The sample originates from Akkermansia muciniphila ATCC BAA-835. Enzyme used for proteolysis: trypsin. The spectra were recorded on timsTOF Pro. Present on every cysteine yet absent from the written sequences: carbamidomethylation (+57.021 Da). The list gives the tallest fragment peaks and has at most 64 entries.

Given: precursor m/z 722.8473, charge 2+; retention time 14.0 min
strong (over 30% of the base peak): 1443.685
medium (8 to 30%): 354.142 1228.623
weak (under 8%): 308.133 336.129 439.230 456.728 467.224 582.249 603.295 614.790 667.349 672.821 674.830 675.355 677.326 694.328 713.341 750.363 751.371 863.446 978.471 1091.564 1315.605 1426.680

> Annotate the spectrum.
{"336.13": "b(3)-H2O", "354.14": "b(3)", "439.23": "a(4)", "467.22": "b(4)", "582.25": "b(5)", "603.30": "y(4)", "677.33": "b(6)-H2O", "750.36": "y(5)", "863.45": "y(6)", "978.47": "y(7)", "1091.56": "y(8)", "1228.62": "y(9)"}

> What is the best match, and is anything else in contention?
{"TDHIDLFYQHR": "99%"}